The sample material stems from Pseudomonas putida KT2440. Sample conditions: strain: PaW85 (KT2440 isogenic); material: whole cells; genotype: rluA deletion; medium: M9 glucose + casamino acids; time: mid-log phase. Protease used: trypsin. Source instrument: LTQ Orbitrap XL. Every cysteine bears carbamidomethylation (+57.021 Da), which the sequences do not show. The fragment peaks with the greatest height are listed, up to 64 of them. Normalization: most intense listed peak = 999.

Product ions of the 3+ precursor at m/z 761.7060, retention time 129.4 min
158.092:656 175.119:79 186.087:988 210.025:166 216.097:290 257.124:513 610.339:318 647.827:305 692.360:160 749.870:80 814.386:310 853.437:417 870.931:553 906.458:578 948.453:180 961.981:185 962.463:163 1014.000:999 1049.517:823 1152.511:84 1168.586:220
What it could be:
- NAASQALEDSKSDIGWGHQIR 99%
PTMs: none; Molecular formula: C96H151N31O34; Monoisotopic mass: 2282.1040 Da; Precursor mass error: -3.4 ppm; Share of listed intensity explained: 89%; Cleavages seen: 11 of 20; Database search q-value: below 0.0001; Taxon: Pseudomonas putida; Precursor neutral mass: 2282.096 Da; Stretches of unproven order: N1-A2, S4-Q5, S10-K11, S12-I14, G15-W16, G17-I20
Peak annotations:
158.092 656 a2
175.119 79 y1
186.087 988 b2
210.025 166 ?
216.097 290 internal-SQ
257.124 513 b3
610.339 318 y5
647.827 305 ?
692.360 160 y12++
749.870 80 y13++
814.386 310 y14++
853.437 417 y7
870.931 553 y15++
906.458 578 y16++
948.453 180 ?
961.981 185 y17-NH3++
962.463 163 ?
1014.000 999 y18++
1049.517 823 y19++
1152.511 84 ?
1168.586 220 y10